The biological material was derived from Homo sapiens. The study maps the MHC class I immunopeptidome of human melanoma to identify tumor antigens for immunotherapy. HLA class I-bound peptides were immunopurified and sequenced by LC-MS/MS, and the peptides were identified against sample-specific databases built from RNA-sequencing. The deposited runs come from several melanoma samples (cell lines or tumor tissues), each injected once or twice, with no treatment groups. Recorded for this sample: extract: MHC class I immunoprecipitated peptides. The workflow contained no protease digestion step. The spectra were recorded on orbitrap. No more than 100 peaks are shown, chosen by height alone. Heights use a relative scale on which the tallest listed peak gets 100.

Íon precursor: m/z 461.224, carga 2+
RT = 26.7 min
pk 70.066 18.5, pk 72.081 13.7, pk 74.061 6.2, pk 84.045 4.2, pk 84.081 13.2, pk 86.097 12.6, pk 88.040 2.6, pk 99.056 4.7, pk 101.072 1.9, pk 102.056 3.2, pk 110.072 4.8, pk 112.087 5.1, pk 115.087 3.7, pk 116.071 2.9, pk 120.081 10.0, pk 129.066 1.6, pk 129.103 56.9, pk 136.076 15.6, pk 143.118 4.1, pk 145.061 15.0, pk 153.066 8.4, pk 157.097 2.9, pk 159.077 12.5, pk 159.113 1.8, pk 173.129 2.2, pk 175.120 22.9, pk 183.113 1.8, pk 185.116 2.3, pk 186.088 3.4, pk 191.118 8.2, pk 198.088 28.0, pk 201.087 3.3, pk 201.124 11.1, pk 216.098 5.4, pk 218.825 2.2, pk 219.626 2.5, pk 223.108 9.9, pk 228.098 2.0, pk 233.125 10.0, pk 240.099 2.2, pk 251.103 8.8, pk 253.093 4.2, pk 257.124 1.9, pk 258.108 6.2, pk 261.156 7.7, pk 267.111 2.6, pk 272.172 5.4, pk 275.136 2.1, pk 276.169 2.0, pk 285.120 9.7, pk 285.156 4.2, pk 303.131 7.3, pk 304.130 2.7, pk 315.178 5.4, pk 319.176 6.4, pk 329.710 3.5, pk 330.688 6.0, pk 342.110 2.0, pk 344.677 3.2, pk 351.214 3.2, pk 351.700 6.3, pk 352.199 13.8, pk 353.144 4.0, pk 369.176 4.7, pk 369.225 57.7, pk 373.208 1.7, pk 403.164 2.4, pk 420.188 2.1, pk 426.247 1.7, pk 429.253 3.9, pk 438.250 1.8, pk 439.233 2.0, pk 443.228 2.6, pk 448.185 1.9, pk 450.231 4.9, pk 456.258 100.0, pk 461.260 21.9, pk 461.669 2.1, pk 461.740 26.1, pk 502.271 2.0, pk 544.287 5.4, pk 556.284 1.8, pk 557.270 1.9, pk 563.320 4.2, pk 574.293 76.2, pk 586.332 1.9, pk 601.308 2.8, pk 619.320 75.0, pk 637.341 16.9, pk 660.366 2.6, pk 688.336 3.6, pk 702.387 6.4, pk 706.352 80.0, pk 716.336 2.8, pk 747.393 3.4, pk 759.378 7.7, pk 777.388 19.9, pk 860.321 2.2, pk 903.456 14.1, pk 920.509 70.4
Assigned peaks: y1 +R at 175.120, y2 +P at 272.172, y3 +P at 369.225, y4 +S at 456.258, y5 +Y at 619.320, y6 +S at 706.352, y7 +A at 777.388, b2 +GS at 145.061, b3 +A at 216.098, b4 +S at 303.131, y3-H2O at 351.214, y3-NH3 at 352.199, y4-H2O at 438.250, y4-NH3 at 439.233, y4-H2O^2 at 219.626, y5-H2O at 601.308, y6-H2O at 688.336, y6-H2O^2 at 344.677, y7-H2O at 759.378, b3-H2O at 198.088, b4-H2O at 285.120, b5-H2O at 448.185, a4 at 275.136, internal SA at 159.077, internal SY-CO at 223.108, internal SY at 251.103, Imm-P at 70.066, Imm-R-NH3 at 112.087, Imm-Y at 136.076
Peptide candidates:
1. GSASYSPPR (very high)
Molecular formula: C39H60N12O14
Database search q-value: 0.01
From protein: Protein POLR1D, isoform 2 (POLR1D, P0DPB5)
Location: 99-107
Neutral mass: 920.433 Da
Stretches of unproven order: G1-S2